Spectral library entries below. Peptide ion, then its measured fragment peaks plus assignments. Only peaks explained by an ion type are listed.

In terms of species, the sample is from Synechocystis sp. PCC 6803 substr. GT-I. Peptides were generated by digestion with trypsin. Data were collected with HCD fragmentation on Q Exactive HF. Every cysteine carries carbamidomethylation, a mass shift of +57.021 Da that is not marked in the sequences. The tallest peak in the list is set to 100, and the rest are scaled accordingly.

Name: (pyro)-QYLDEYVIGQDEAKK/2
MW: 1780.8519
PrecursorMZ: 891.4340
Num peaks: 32
129.102 9 y1-H2O
130.086 5 y1-NH3
136.076 8 imm. Y
147.113 9 y1
229.118 14 int. LD
245.077 58 int. DE
275.208 7 y2
346.245 9 y3
358.161 23 int. LDE
360.192 5 a3
388.187 22 b3
408.140 17 int. DEY
475.221 6 a4
475.287 9 y4
503.214 50 b4
521.224 5 int. YLDE
590.315 11 y5
604.260 5 a5
631.327 5 y11-H2O^2
632.257 70 b5
640.330 7 y11^2
697.843 6 y12^2
718.376 6 y6
767.324 5 a6
775.394 100 y7
795.320 38 b6
888.479 91 y8
894.387 14 b7
987.548 55 y9
1150.611 40 y10
1279.656 10 y11
1394.681 11 y12
Posterior probability: 0.99

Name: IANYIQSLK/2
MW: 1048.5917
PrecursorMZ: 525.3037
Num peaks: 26
86.097 100 imm. L/I
87.056 6 imm. N
129.103 3 y1-H2O
136.076 6 imm. Y
147.113 5 y1
157.134 29 a2
185.129 19 b2
186.087 3 int. AN
198.088 8 int. QS-H2O
216.098 7 int. QS
249.160 5 int. YI-CO
250.118 6 int. NY-CO
277.155 3 int. YI
278.114 4 int. NY
299.172 6 b3
347.230 5 y3
391.197 3 int. NYI
457.276 2 y4-H2O
458.261 3 y4-NH3
475.288 11 y4
588.372 11 y5
751.435 9 y6
773.379 2 b7-NH3
865.479 20 y7
919.486 3 y8-NH3
936.516 15 y8
Posterior probability: 0.99

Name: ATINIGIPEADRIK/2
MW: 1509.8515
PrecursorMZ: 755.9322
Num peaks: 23
147.113 4 y1
173.092 9 b2
200.140 6 int. IN-CO
228.134 18 int. IN
268.166 13 b3-H2O
285.156 7 int. NIG
382.209 6 b4-H2O
398.240 5 int. INIG
400.219 22 b4
416.297 6 y3
485.308 5 a5
496.276 4 b5-NH3
513.302 8 b5
552.313 9 b6-H2O
570.322 5 b6
683.409 4 b7
747.423 4 p-NH3^2
810.443 4 y7-H2O
828.458 100 y7
941.542 7 y8
998.563 69 y9
1111.645 13 y10
1225.694 12 y11
Posterior probability: 0.99